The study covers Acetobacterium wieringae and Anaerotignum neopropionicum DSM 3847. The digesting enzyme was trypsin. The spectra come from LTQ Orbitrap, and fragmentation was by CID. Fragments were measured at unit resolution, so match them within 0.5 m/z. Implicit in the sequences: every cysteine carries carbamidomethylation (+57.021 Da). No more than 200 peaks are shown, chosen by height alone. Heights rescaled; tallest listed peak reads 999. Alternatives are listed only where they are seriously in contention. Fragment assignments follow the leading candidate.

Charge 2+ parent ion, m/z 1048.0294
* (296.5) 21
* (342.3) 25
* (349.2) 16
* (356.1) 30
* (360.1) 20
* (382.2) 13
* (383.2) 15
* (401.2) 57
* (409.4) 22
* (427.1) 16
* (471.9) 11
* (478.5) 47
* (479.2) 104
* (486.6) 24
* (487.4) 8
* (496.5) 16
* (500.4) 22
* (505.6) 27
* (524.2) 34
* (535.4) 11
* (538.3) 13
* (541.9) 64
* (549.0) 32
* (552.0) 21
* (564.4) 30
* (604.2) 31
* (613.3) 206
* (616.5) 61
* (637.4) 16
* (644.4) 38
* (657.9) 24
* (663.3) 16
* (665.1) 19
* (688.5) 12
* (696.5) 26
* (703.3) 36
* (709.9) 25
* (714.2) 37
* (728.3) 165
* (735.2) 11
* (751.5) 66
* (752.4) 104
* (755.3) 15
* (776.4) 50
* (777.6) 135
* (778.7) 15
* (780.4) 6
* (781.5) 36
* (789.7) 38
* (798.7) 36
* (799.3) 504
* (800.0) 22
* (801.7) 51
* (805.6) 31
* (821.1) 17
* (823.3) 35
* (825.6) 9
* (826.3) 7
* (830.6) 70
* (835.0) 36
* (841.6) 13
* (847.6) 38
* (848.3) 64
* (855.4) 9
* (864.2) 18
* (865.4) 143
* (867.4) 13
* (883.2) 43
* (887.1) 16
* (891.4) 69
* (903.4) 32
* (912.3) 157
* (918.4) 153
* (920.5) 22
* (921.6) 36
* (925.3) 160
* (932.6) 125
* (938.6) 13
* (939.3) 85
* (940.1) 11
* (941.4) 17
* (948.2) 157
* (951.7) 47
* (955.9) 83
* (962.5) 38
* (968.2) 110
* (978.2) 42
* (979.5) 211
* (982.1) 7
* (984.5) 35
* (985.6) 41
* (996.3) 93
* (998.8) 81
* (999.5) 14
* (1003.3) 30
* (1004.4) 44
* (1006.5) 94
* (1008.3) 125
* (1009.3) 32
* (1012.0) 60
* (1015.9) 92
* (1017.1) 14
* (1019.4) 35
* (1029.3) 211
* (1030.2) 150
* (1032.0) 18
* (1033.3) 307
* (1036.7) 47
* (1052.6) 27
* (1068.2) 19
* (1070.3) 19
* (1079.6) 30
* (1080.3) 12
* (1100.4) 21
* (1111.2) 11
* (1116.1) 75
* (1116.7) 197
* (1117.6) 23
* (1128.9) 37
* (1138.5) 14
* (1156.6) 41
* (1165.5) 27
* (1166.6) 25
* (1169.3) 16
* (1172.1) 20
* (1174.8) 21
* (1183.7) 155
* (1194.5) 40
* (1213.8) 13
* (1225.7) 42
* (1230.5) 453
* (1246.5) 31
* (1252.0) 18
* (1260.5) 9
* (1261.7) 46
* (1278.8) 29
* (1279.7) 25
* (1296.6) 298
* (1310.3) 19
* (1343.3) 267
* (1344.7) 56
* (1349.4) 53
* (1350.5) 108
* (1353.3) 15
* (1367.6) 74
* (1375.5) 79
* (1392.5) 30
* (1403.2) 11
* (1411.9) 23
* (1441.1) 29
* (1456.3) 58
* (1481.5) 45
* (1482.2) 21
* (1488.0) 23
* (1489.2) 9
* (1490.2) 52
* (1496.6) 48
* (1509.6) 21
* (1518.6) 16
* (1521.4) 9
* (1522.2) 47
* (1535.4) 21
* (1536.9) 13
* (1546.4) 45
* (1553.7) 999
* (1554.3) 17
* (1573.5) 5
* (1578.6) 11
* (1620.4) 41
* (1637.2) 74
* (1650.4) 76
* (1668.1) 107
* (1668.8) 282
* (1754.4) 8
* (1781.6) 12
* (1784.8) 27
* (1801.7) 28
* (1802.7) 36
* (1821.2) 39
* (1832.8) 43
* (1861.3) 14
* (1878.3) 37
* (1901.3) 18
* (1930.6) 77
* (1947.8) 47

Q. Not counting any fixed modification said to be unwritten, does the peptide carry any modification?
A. Yes, it carries oxidation on M16.

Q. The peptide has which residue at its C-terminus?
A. Lysine [K].

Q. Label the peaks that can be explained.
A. 613.3 (y5) | 728.3 (y6) | 799.3 (y7) | 912.3 (y8) | 1230.5 (y11) | 1553.7 (y14) | 777.6 (y14 2+) | 948.2 (y17 2+) | 752.4 (b7) | 865.4 (b8) | 979.5 (b9) | 1183.7 (b11) | 1296.6 (b12) | 524.2 (b5-H2O) | 962.5 (b9-NH3) | 1165.5 (b11-H2O) | 1784.8 (b17-NH3) | 1668.8 (y15 or b16-H2O)

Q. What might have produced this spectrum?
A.
  AEILDPIINGFIADGM(ox)DFK (high, 99%)

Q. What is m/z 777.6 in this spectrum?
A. The ion y14 2+ accounts for m/z 777.6: the last 14 residues (PIINGFIADGMDFK), charge 2+.